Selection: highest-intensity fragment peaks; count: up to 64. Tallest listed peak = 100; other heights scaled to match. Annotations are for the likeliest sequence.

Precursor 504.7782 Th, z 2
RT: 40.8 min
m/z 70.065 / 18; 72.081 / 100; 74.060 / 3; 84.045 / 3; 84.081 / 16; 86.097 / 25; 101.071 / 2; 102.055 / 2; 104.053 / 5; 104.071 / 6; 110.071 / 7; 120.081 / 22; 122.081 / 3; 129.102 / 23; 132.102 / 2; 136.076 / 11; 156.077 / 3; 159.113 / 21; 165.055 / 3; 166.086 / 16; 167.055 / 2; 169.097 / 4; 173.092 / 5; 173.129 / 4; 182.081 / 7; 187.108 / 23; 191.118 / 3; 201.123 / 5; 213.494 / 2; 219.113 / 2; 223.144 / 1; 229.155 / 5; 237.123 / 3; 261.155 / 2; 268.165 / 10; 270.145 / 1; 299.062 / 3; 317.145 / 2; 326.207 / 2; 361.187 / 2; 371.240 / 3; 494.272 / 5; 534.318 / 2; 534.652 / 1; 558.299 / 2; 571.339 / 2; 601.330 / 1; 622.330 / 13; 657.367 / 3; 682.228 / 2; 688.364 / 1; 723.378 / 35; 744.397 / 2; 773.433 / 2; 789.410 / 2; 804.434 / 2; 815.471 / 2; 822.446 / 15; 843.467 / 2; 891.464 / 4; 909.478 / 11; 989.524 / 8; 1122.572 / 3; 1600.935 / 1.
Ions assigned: 166.086 [y1 +F], 237.123 [y2 +A], 494.272 [y4 +RT], 622.330 [y5 +Q], 723.378 [y6 +T], 822.446 [y7 +V], 909.478 [y8 +S], 187.108 [b2 +VS], 843.467 [b8], 219.113 [y2-H2O], 804.434 [y7-H2O], 891.464 [y8-H2O], 169.097 [b2-H2O], 268.165 [b3-H2O], 159.113 [a2], 815.471 [a8], 173.092 [internal-TA], 173.129 [internal-VT-CO], 201.123 [internal-VT], 72.081 [V immonium], 74.060 [T immonium], 84.045 [Q-NH3 immonium], 101.071 [Q immonium], 120.081 [F immonium]
Match: VSVTQRTAF
Probability correct: 99%
PTMs: none; Monoisotopic mass: 1007.5400 Da; Error: +1.8 ppm; Share of listed intensity explained: 62%; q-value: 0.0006; Stretches of unproven order: R6-T7

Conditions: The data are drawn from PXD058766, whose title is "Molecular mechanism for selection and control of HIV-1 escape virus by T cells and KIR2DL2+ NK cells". Species in the dataset: Homo sapiens and Human immunodeficiency virus 1. These are peptides measured without any protease digest. The experiment used Q Exactive HF as its mass spectrometer.